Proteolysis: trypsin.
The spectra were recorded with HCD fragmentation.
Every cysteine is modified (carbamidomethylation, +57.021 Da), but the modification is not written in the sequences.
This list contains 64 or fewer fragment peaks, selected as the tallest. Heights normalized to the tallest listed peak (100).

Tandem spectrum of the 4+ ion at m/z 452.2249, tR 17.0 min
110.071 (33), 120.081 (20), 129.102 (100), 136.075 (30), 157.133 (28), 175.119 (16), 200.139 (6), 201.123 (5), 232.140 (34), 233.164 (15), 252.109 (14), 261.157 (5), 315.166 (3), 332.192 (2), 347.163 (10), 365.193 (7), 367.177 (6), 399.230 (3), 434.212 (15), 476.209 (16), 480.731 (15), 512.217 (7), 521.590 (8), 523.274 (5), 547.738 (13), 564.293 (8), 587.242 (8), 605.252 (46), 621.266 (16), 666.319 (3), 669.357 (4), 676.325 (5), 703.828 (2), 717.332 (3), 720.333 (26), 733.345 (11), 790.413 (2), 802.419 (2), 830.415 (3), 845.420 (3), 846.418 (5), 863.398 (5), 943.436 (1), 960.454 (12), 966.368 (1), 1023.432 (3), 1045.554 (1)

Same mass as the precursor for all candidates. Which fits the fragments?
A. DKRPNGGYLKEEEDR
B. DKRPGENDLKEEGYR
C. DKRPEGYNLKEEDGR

C - DKRPEGYNLKEEDGR. b and y ions matched to peaks: 4 for A, 4 for B and 13 for C.

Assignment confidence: 99%
Fragment matches: 605.252 (y5); 232.140 (y2); 136.075 (imm Y); 476.209 (y4); 175.119 (y1); 480.731 (b8++); 960.454 (b8); 733.345 (y6); 347.163 (y3); 587.242 (y5-H2O); 564.293 (y14+++); 521.590 (y13+++); 367.177 (y6++); 846.418 (b7); 666.319 (b6-NH3); 703.828 (y12++); 943.436 (b8-NH3)